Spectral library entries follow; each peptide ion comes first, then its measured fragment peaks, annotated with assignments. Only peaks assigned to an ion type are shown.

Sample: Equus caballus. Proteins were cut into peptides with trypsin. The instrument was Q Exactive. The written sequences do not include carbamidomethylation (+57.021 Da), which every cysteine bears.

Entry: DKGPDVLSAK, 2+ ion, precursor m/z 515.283
226.12 <100> [b2-H2O]
786.44 <97> [y8]
147.11 <85> [y1]
305.18 <69> [y3]
130.09 <68> [y1-NH3]
270.11 <38> [int(GPD)]
418.27 <37> [y4]
218.15 <35> [y2]
244.13 <32> [b2]
213.09 <27> [int(PD)]
517.33 <27> [y5]
729.42 <25> [y7]
369.18 <21> [int(GPDV)]
312.16 <20> [int(PDV)]
155.08 <16> [int(GP)]
301.15 <14> [b3]
185.09 <13> [int(PD-CO)]
283.14 <12> [b3-H2O]
How sure: 0.99

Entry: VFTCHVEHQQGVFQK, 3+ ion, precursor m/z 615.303
219.15 <100> [a2]
258.14 <39> [y2-NH3]
247.14 <32> [b2]
130.09 <32> [y1-NH3]
147.11 <31> [y1]
422.24 <29> [y3]
257.16 <21> [y2-H2O]
399.14 <21> [int(TCH)]
276.13 <21> [int(FQ)]
275.17 <15> [y2]
298.10 <15> [int(CH)]
578.33 <14> [y5]
237.13 <14> [int(HV)]
209.14 <13> [int(HV-CO)]
1323.59 <12> [b11]
645.28 <10> [b5]
689.37 <10> [y6-NH3]
133.04 <10> [Imm-C(cam)]
1100.55 <9> [y9]
498.21 <9> [int(TCHV)]
706.39 <8> [y6]
397.16 <7> [int(CHV)]
348.17 <7> [int(HVE-H2O)]
971.51 <7> [y8]
249.12 <7> [int(FT)]
366.18 <7> [int(HVE)]
817.42 <7> [y7-NH3]
221.13 <7> [int(FT-CO)]
How sure: 0.99